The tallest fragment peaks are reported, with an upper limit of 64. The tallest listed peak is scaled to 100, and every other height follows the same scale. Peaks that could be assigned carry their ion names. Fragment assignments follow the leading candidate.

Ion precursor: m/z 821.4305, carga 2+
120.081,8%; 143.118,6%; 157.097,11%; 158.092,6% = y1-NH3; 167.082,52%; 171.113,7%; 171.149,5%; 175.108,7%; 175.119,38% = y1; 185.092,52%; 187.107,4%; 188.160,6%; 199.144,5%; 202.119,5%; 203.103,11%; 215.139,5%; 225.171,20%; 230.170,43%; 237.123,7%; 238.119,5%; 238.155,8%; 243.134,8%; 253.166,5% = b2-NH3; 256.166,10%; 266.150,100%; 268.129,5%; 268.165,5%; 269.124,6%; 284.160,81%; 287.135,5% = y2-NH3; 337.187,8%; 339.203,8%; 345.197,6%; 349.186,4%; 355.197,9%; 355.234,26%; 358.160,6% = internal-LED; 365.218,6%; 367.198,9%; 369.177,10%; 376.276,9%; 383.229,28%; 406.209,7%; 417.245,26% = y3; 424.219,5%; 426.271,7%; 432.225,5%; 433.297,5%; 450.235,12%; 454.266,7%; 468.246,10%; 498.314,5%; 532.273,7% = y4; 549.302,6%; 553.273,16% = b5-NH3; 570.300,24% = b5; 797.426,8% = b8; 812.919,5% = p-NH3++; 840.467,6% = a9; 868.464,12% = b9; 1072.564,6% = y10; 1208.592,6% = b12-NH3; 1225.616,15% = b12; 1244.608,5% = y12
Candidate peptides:
1) RLQGDVAGALEDLER 99%
Modifications: none; Molecular formula: C68H116N22O25; Calculated mass: 1640.8482 Da; Bonds covered: 7 of 14; Protein: Tetratricopeptide repeat protein 36 (Ttc36, Q8VBW8); Residues: 93-107; Order not shown by the fragments: R1-Q3, G4-D5, V6-G8, L10-E11, L13-E14

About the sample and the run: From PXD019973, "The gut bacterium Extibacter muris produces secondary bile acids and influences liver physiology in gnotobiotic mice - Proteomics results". The material is from Mus musculus. Experimental condition: material: liver. Peptides were generated by digestion with trypsin. Analysis was carried out on Q Exactive HF.